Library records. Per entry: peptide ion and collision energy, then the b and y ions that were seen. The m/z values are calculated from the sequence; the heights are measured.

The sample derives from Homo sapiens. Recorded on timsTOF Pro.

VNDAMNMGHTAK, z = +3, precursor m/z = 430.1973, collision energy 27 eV
329.15	584	b3
456.26	626	y4
513.28	999	y5
644.32	578	y6
758.36	903	y7
889.40	439	y8
960.44	397	y9

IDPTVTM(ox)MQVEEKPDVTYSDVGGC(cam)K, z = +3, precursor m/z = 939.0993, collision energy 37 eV
229.12	365	b2
526.29	872	b5
649.29	470	y12^2+
713.34	999	y13^2+
722.31	418	y7
777.86	476	y14^2+
842.38	164	y15^2+
885.38	248	y8
905.41	206	b8
986.42	222	y9
1033.47	439	b9
1145.51	444	y20^2+
1195.04	58	y21^2+
1261.58	148	b11
1294.09	412	y23^2+
1297.57	333	y12

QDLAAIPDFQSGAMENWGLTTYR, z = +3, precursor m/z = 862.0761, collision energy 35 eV
338.18	587	y2
428.21	458	b4
540.28	354	y4
570.28	754	y9^2+
612.34	432	b6
653.36	161	y5
710.38	999	y6
896.46	419	y7
986.95	644	y17^2+
1010.51	342	y8
1043.49	348	y18^2+
1139.55	206	y9
1270.59	374	y10
1398.65	438	y12

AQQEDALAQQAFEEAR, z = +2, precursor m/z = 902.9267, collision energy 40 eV
328.16	450	b3
375.20	370	y3
504.24	325	y4
572.23	185	b5
643.27	349	b6
651.31	227	y5
722.35	999	y6
756.35	150	b7
827.39	395	b8
850.41	196	y7
955.45	349	b9
978.46	230	y8
1049.50	629	y9
1083.51	108	b10
1154.54	206	b11
1162.59	230	y10
1233.62	213	y11
1301.61	290	b12
1348.65	280	y12
1477.69	245	y13
1605.75	171	y14